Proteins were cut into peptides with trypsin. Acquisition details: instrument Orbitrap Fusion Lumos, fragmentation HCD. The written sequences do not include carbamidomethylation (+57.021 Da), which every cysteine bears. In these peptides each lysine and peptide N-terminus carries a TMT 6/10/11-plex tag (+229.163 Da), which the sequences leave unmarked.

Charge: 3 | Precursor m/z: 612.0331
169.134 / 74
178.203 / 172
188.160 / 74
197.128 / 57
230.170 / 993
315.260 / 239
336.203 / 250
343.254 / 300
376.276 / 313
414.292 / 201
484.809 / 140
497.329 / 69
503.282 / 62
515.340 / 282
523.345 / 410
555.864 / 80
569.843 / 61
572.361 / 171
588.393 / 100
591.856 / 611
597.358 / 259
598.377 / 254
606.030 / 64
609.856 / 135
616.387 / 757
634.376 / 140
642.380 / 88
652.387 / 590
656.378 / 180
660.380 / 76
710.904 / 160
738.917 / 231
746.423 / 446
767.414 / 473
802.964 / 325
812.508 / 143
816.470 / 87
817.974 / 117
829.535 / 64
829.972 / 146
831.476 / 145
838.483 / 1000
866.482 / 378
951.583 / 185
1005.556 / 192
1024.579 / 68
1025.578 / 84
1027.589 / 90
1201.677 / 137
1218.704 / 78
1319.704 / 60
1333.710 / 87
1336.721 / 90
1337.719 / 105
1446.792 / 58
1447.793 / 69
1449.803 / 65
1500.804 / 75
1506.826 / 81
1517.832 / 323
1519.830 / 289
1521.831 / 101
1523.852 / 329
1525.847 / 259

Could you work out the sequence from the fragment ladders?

Precursor record: m/z 612.0331 | charge 3+ | neutral mass 1833.077 Da.

y ladder, read from the C-terminal end, beginning with water plus a proton (19.018):
y1 376.276: +357.258 = K(+229.16)
y2 523.345: +147.069 = F
y3 652.387: +129.042 = E
y4 767.414: +115.027 = D
y5 866.482: +99.068 = V
y? 1218.704: +352.222 = a gap, left open
From the final y ion to the full peptide (MH+): 615.38 = a gap, left open

b ladder (N-terminus first), start = proton (1.007):
b1 343.254: +342.247 = L/I with the terminal +229.16
b2 414.292: +71.038 = A
b3 515.340: +101.048 = T
b4 616.387: +101.047 = T
b6 812.508: +196.121 = maybe P + V; order not shown

From b 812.508, y 866.482 and the neutral mass: 156.10 = R

The steps fix LATT<196.121>RVDEFK, where a mass stands for residues that they leave open. Read L as L or I.

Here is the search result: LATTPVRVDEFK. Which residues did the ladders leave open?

196.121 = PV (calculated 196.121)
Whole peptide: calculated 1833.077 Da, measured 1833.077.

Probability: 99%
Assigned peaks:
  169.134 int PV-CO
  197.128 int PV
  230.170 tag ion
  315.260 a(1)+
  343.254 b(1)+
  376.276 y(1)+
  414.292 b(2)+
  484.809 b(7)++
  497.329 b(3)-H2O+
  503.282 y(6)-NH3++
  515.340 b(3)+
  523.345 y(2)+
  588.393 a(4)+
  591.856 b(9)++
  598.377 b(4)-H2O+
  606.030 precursor-H2O+++
  609.856 y(8)++
  616.387 b(4)+
  634.376 y(3)-H2O+
  652.387 y(3)+
  656.378 b(10)++
  660.380 y(9)++
  710.904 y(10)++
  746.423 y(11)++
  767.414 y(4)+
  812.508 b(6)+
  866.482 y(5)+
  951.583 b(7)-NH3+
  1005.556 y(6)-NH3+
  1201.677 y(8)-NH3+
  1218.704 y(8)+